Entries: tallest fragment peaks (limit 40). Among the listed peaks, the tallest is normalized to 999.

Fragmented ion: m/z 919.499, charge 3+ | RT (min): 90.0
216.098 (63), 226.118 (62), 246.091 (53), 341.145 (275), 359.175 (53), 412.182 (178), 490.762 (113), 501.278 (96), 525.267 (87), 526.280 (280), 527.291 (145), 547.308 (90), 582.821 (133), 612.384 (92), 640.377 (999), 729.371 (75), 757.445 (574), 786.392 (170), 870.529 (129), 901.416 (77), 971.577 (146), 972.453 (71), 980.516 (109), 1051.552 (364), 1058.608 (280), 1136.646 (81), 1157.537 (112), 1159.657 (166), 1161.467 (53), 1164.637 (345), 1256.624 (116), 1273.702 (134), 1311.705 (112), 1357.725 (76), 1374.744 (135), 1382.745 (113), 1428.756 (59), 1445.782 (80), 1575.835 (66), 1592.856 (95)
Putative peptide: RAEAVIPQDAIFATNTSTLPISELAK
Estimated confidence: secure
Alternative assignments: -
Modified residues: none; Elemental formula: C122H202N32O40; Calculated mass: 2755.4756 Da; Matched intensity: 86%; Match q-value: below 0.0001; From protein: 3-hydroxyacyl-CoA dehydrogenase (Pden_2871, A1B611); Species: Paracoccus denitrificans; Order taken from the database: R1-V5, P7-D9, P20-I21, S22-K26
Fragment assignments: 547.308 is y5, 757.445 is y7, 870.529 is y8, 971.577 is y9, 1058.608 is y10, 1159.657 is y11, 1273.702 is y12, 1374.744 is y13, 1445.782 is y14, 1592.856 is y15, 527.291 is b5, 640.377 is b6, 980.516 is b9, 490.762 is b9 2+, 1051.552 is b10, 526.280 is b10 2+, 1164.637 is b11, 582.821 is b11 2+, 1311.705 is b12, 1382.745 is b13, 1357.725 is y13-NH3, 1428.756 is y14-NH3, 1575.835 is y15-NH3, 612.384 is a6, 1136.646 is a11, 216.098 is int TN, 226.118 is int PQ, 341.145 is int PQD, 412.182 is int PQDA, 525.267 is int PQDAI

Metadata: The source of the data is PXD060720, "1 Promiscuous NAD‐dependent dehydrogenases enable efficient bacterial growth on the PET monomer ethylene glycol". Source organism: Paracoccus denitrificans SD1. The digestion used trypsin. MS instrument: Orbitrap Exploris 480 | fragmentation: HCD.